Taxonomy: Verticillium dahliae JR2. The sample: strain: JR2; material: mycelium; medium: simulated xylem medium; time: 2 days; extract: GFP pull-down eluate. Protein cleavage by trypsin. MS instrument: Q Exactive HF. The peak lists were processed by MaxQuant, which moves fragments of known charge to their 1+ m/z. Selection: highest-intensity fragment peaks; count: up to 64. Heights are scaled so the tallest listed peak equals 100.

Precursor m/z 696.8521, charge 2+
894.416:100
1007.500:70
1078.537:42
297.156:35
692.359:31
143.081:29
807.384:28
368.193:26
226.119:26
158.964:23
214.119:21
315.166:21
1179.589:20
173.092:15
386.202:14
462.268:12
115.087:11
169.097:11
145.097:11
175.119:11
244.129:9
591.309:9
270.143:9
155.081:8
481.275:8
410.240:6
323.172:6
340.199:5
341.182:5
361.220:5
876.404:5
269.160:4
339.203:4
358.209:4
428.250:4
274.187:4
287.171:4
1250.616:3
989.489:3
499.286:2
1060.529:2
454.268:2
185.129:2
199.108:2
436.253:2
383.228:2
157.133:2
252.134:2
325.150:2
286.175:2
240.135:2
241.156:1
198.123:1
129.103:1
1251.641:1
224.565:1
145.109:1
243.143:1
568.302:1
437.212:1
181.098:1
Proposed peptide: AAATALSDTETSVR
How sure: 0.99
Modified residues: none; Elemental formula: C56H97N17O24; Calculated monoisotopic mass: 1391.6892 Da; Bond coverage: 12 of 13
Fragment matches:
175.119  y1+ +R
274.187  y2+ +V
361.220  y3+ +S
462.268  y4+ +T
591.309  y5+ +E
692.359  y6+ +T
807.384  y7+ +D
894.416  y8+ +S
1007.500  y9+ +L
1078.537  y10+ +A
1179.589  y11+ +T
1250.616  y12+ +A
143.081  b2+ +AA
214.119  b3+ +A
315.166  b4+ +T
386.202  b5+ +A
499.286  b6+ +L
876.404  y8-H2O+
989.489  y9-H2O+
1060.529  y10-H2O+
297.156  b4-H2O+
368.193  b5-H2O+
481.275  b6-H2O+
115.087  a2+
287.171  a4+
358.209  a5+
145.097  int AT-CO
155.081  int AT-H2O
157.133  int AL-CO
173.092  int AT
185.129  int AL
226.119  int AAT-H2O
244.129  int AAT
286.175  int TAL